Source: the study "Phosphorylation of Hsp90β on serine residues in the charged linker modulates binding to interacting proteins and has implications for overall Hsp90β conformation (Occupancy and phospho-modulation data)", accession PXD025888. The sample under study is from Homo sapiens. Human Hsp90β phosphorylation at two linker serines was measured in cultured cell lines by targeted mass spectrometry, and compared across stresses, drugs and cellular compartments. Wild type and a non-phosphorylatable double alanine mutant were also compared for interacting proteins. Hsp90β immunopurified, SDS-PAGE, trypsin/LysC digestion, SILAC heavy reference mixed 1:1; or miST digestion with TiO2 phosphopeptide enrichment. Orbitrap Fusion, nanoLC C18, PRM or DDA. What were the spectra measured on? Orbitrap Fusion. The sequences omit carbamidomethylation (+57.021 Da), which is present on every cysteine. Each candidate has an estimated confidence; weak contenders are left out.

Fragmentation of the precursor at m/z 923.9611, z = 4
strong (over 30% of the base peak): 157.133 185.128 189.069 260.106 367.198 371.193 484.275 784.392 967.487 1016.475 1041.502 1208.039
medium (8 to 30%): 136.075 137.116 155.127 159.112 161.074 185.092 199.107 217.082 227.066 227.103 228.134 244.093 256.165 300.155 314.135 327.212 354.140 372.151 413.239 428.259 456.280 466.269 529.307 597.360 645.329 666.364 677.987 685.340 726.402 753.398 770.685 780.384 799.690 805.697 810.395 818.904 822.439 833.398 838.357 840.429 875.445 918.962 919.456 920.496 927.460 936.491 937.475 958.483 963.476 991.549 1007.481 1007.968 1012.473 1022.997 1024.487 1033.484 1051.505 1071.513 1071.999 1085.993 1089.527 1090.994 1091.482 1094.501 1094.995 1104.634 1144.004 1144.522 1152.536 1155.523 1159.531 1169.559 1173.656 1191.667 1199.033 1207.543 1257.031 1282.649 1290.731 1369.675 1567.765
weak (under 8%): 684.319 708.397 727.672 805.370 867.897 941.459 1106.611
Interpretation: ALADLIEK(+8)ELSVQDQPSLS(ph)PTSLQNSSSHTTTAK(+8)
Assignment confidence: 99%
Runners-up: none found
Monoisotopic mass: 3691.8164 Da; Matched intensity: 58%; Bond coverage: 25 of 33; Taxon: Homo sapiens
Peak labels: y1-H2O at 137.116, y1 at 155.127, a2 at 157.133, internal PS at 185.092, b2 at 185.128, internal PT at 199.107, internal VQ at 228.134, internal QD at 244.093, b3 at 256.165, internal LAD at 300.155, y3 at 327.212, b4 at 371.193, internal QDQ at 372.151, internal LADL at 413.239, y4 at 428.259, a5 at 456.280, b5-H2O at 466.269, b5 at 484.275, y5 at 529.307, b6 at 597.360, y6 at 666.364, y19+++ at 677.987, y13++ at 685.340, b7-H2O at 708.397, b7 at 726.402, y7 at 753.398, y15++ at 784.392, y16-H3PO4++ at 818.904, y8 at 840.429, y16++ at 867.897, y17-H3PO4++ at 875.445, y18-H3PO4++ at 918.962, precursor-H2O++++ at 919.456, y9 at 927.460, y19-H3PO4++ at 967.487, b9 at 991.549, y19-NH3++ at 1007.968, y19++ at 1016.475, y10-NH3 at 1024.487, y10 at 1041.502, y20-NH3++ at 1071.999, b10 at 1104.634, y11-NH3 at 1152.536, y11 at 1169.559, b11-H2O at 1173.656, b11 at 1191.667, y12 at 1282.649, b12 at 1290.731, y13 at 1369.675, y15 at 1567.765